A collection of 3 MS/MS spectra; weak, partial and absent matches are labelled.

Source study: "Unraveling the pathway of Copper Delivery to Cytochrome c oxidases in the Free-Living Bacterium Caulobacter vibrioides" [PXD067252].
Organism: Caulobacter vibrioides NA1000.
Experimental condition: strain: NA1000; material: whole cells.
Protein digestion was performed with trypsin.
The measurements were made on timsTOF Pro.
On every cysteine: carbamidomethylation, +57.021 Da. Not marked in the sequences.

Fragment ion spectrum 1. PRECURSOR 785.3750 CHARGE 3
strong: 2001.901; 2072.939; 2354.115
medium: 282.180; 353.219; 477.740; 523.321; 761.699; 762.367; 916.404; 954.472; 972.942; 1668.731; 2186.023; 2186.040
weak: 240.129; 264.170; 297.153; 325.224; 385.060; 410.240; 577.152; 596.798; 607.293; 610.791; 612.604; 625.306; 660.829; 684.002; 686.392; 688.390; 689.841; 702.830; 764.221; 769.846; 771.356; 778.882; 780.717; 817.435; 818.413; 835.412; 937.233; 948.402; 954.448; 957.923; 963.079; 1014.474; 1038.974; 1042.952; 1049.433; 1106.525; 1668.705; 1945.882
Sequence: APIAGLYMCGAGTHPGGGVSGNPGR
Estimated probability: 99%
Assigned peaks: b3-H2O = 264.170, b3 = 282.180, a4 = 325.224, b4 = 353.219, b5 = 410.240, y11++ = 477.740, b6 = 523.321, y13++ = 596.798, y14++ = 625.306, y15++ = 660.829, b7 = 686.392, y24+++ = 761.699, b8 = 817.435, y19++ = 916.404, y11 = 954.472, y20++ = 972.942, b18 = 1668.731, y21 = 2001.901, y22 = 2072.939, y23 = 2186.023, precursor = 2354.115

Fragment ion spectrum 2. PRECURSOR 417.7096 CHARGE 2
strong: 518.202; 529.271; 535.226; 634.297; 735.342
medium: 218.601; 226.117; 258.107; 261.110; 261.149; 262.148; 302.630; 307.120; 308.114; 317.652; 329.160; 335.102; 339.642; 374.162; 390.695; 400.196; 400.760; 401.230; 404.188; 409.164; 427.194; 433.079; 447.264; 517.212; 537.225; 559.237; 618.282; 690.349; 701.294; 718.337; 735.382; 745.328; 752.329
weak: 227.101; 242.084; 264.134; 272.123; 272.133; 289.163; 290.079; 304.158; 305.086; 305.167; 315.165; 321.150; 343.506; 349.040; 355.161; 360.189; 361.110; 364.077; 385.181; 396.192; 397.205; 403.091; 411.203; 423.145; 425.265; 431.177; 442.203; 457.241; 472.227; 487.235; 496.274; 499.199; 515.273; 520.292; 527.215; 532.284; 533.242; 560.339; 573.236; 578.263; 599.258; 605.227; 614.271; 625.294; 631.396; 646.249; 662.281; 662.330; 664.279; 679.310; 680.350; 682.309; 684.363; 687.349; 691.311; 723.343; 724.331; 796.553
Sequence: VTVCEAR
Estimated probability: 70%
Other candidates: something unlisted 30%
Assigned peaks: int CE = 290.079, y5++ = 317.652, y4-H2O = 517.212, y4-NH3 = 518.202, y4 = 535.226, y5 = 634.297, y6 = 735.342

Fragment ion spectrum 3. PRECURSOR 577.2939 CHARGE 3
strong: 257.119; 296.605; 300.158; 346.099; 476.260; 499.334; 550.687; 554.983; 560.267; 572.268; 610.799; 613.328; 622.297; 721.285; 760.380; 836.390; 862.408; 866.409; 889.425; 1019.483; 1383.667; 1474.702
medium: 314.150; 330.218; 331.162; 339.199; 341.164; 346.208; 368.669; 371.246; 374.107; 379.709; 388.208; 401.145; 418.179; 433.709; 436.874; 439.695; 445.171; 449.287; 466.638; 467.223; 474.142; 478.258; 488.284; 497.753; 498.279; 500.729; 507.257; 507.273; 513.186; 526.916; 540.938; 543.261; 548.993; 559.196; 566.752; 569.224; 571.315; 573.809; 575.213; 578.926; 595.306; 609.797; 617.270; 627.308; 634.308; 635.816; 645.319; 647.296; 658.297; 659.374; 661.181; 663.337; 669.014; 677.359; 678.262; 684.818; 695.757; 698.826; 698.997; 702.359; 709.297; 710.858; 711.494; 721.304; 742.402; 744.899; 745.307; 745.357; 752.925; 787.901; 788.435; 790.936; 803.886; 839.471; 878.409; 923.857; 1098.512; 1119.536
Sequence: GVVGGAAVTEEFHPGFR
Estimated probability: 99%
Assigned peaks: y4 = 476.260, y8-H2O++ = 500.729, y9++ = 560.267, y10++ = 609.797, y5 = 613.328, y11++ = 645.319, y6 = 760.380, y7 = 889.425, y9 = 1119.536, y14 = 1474.702